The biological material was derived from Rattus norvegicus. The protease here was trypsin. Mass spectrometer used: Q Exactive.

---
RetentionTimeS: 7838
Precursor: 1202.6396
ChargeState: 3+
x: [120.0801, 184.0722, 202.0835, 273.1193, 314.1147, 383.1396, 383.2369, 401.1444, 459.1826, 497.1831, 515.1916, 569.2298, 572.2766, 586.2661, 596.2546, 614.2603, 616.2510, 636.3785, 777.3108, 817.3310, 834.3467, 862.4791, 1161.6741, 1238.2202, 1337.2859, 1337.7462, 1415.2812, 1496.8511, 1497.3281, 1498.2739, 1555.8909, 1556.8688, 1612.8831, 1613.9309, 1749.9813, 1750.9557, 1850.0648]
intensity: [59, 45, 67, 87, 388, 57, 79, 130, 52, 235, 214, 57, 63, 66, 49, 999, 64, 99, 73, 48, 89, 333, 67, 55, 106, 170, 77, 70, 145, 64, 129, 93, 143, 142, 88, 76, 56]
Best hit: C[+39.9949]VASNVYGVAQSVVNLIVHGPPTVSVLPEGPVHVK
Chance of being right: 40%
Competing matches: none close
Observed mass: 3604.897 Da
Peak labels:
383.2369	y3
636.3785	y6
862.4791	y8
1161.6741	y11
1555.8909	y15
1612.8831	y16
1749.9813	y17
1415.2812	y28++
1496.8511	y29++
314.1147	b3
401.1444	b4
515.1916	b5
614.2603	b6
777.3108	b7
834.3467	b8
383.1396	b4-H2O
497.1831	b5-H2O
596.2546	b6-H2O
817.3310	b8-NH3
586.2661	a6
184.0722	int(SN-H2O)
202.0835	int(SN)
273.1193	int(ASN)